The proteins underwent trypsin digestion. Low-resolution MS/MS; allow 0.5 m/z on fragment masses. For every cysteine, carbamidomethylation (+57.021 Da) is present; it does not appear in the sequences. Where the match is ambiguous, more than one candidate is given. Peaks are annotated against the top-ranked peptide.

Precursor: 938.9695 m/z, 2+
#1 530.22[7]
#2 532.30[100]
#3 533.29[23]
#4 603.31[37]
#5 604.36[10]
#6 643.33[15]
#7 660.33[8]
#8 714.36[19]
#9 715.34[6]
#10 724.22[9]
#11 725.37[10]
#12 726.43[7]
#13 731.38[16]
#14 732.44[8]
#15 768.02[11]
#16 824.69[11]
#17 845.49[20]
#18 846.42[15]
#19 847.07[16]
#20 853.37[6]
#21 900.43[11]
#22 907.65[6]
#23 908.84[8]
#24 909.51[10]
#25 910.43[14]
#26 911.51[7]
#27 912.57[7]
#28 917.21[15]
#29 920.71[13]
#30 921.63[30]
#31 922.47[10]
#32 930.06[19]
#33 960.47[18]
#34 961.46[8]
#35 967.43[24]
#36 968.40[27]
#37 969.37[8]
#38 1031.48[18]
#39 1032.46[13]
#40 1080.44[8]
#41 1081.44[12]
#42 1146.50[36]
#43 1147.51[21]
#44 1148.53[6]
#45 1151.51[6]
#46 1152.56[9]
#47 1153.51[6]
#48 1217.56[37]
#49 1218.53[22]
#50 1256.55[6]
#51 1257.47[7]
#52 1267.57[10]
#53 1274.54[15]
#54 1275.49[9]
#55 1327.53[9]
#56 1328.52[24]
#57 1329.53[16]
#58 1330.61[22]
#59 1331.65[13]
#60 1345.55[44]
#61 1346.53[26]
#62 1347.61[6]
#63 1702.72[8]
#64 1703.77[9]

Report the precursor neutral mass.
In daltons, 1875.924, from (m/z − 1.00728) × 2.

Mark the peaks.
532.30  y4+
603.31  y5+ +A
845.49  y7+ +NQ
960.47  y8+ +D
1031.48  y9+ +A
1146.50  y10+ +D
1217.56  y11+ +A
1330.61  y12+ +L
768.02  y14++ +GF
824.69  y15++ +L
660.33  b6+
846.42  b8+ +AD
1032.46  b10+ +AD
1274.54  b12+ +NQ
1345.55  b13+ +A
1702.72  b16+ +PFL
530.22  b5-NH3+
643.33  b6-NH3+
900.43  b9-NH3+
1256.55  b12-H2O+
1257.47  b12-NH3+
1327.53  b13-H2O+
1328.52  b13-NH3+
714.36  b7-NH3+ or y6-NH3+
731.38  b7+ or y6+
930.06  prec-H2O++
533.29  y4+ isotope
604.36  y5+ isotope
961.46  y8+ isotope
1147.51  y10+ isotope
1218.53  y11+ isotope
1275.49  b12+ isotope
1329.53  b13-NH3+ isotope
1331.65  y12+ isotope
1346.53  b13+ isotope
1703.77  b16+ isotope

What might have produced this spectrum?
DNLGFLADADNQAPFLR, 90%

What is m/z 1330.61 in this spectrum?
Peak at m/z 1330.61, assigned y12+: the last 12 residues (LADADNQAPFLR), charge 1+.

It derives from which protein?
Neurotrypsin (CGI_10015645, K1QUE4), residues 2528 to 2544; number of other genes with the same peptide: 1.

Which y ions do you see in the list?
y4, y5, y7, y8, y9, y10, y11, y12, y14 and y15.